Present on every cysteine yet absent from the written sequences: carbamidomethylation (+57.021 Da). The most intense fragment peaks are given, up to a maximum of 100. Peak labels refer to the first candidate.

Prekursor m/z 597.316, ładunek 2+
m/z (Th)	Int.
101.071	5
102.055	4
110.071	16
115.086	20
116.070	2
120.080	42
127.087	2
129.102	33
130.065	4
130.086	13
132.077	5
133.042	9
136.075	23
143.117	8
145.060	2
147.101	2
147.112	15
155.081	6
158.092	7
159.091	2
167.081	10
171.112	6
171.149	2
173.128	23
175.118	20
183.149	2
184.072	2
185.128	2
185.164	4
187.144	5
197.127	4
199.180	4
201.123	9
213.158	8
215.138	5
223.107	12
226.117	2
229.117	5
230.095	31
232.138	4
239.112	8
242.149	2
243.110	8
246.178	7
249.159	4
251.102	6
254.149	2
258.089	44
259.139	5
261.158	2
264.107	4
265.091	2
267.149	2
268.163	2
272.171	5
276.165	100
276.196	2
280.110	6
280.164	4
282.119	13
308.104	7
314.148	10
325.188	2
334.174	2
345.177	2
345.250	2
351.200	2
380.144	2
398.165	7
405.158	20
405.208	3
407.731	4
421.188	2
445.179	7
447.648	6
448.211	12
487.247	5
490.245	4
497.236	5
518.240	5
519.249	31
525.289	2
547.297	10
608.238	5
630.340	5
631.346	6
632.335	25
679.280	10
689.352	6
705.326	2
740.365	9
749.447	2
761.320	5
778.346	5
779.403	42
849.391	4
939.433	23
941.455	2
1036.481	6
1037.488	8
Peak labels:
129.102 y1-H2O
136.075 imm(Y)
110.071 imm(H)
147.112 y1
282.119 b2
130.086 y1-NH3
679.280 b5
246.178 y2
445.179 b3
778.346 b6
608.238 b4
264.107 b2-H2O
849.391 b7
345.250 y3
525.289 y9++
145.060 b1
749.447 y7
Top hit: (carb)-THYYAVAVVK
Conf.: low, 40%
Next best: something unlisted (low, 60%)
Measured neutral mass: 1192.617 Da

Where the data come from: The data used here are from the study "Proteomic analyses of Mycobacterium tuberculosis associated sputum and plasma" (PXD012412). The study covers Mycobacterium tuberculosis and Homo sapiens. Conditions of this sample: extract: FASP tryptic digest. The protein sample was treated with trypsin for digestion. The peptide ions were fragmented by HCD; the mass spectrometer was Q Exactive.